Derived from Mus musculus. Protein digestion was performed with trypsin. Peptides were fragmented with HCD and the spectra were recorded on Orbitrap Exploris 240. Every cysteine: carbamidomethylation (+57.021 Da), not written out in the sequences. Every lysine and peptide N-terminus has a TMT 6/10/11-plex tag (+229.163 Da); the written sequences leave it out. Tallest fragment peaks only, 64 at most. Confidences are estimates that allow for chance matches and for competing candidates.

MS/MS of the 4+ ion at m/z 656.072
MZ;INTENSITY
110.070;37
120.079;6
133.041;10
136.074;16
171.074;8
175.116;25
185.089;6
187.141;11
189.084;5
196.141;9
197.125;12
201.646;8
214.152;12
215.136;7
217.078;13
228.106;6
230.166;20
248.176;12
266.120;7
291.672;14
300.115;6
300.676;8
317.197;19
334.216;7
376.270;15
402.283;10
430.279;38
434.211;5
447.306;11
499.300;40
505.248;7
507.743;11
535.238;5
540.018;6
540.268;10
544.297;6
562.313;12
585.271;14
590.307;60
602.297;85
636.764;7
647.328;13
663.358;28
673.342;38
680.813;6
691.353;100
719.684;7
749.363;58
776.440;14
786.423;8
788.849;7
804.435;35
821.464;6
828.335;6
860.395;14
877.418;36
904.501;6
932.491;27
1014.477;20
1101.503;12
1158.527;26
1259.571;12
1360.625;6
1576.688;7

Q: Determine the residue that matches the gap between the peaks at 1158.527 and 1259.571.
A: Observed difference: 101.044. Matching residue: threonine (T). Residue mass: 101.048.

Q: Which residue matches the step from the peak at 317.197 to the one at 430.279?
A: The gap amounts to 113.082; the matching residue is leucine or isoleucine (L/I) at residue mass 113.084.

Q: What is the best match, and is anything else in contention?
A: SICTLQITDTTGSHQFPAMQR
Estimated confidence: 99%

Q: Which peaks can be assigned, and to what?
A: 110.070 immonium H; 120.079 immonium F; 133.041 immonium C(cam); 175.116 y1; 187.141 internal TL-CO; 189.084 internal TD-CO; 197.125 internal TL-H2O; 215.136 internal TL; 217.078 internal TD; 230.166 whole tag; 266.120 internal HQ; 317.197 b1; 402.283 a2; 430.279 b2; 434.211 y3; 505.248 y4; 507.743 y8^2; 562.313 a3; 585.271 y5-NH3; 590.307 b3; 602.297 y5; 663.358 a4; 673.342 b4-H2O; 680.813 y12^2; 691.353 b4; 749.363 y6; 776.440 a5; 786.423 b5-H2O; 788.849 y14^2; 804.435 b5; 860.395 y7-NH3; 877.418 y7; 904.501 a6; 932.491 b6; 1014.477 y8; 1101.503 y9; 1158.527 y10; 1259.571 y11; 1360.625 y12; 1576.688 y14

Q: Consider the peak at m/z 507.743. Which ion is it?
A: m/z 507.743, ion y8^2, the last 8 residues (HQFPAMQR), charge 2+.

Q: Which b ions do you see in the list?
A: b1, b2, b3, b4, b5 and b6.

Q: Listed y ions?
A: y1, y3, y4, y5, y6, y7, y8, y9, y10, y11, y12 and y14.

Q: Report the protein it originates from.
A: GTP-binding protein Di-Ras2 (Diras2, Q5PR73), residues 53 to 73.